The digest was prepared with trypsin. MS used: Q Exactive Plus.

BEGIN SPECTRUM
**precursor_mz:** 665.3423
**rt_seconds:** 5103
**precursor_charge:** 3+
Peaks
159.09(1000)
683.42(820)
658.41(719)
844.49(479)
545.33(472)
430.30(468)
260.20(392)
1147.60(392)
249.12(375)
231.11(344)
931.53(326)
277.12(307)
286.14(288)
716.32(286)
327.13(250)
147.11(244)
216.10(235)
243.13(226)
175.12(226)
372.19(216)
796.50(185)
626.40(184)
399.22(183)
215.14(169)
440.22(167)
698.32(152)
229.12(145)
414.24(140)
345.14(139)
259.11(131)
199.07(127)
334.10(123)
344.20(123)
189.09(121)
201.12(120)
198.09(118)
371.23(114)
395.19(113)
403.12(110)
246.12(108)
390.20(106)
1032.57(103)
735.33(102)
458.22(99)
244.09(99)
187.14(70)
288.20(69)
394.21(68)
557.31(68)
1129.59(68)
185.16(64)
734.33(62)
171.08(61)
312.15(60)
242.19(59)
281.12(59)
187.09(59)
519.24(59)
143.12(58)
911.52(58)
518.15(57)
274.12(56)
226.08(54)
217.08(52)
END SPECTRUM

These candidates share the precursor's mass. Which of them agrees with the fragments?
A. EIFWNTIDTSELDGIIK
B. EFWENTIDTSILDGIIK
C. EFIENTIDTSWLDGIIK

Answer: C, EFIENTIDTSWLDGIIK.

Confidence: 0.99
Peak identities: 147.11 -> y_1 | 260.20 -> y_2 | 187.14 -> y_3++ | 430.30 -> y_4 | 545.33 -> y_5 | 658.41 -> y_6 | 844.49 -> y_7 | 931.53 -> y_8 | 1032.57 -> y_9 | 1147.60 -> y_10 | 277.12 -> b_2 | 390.20 -> b_3 | 519.24 -> b_4 | 734.33 -> b_6 | 242.19 -> y_2-H2O | 414.24 -> y_7-NH3++ | 1129.59 -> y_10-H2O | 259.11 -> b_2-H2O | 372.19 -> b_3-H2O | 716.32 -> b_6-H2O | 249.12 -> a_2 | 171.08 -> internal-TS-H2O | 189.09 -> internal-TS | 198.09 -> internal-NT-H2O | 199.07 -> internal-DT-H2O | 201.12 -> internal-ID-CO | 215.14 -> internal-TI | 216.10 -> internal-NT | 217.08 -> internal-DT | 226.08 -> internal-EN-H2O | 229.12 -> internal-ID | 243.13 -> internal-IE | 244.09 -> internal-EN | 246.12 -> internal-SW-CO | 274.12 -> internal-SW | 286.14 -> internal-LDG | 327.13 -> internal-ENT-H2O | 345.14 -> internal-ENT | 399.22 -> internal-LDGI | 458.22 -> internal-IENT | 159.09 -> imm W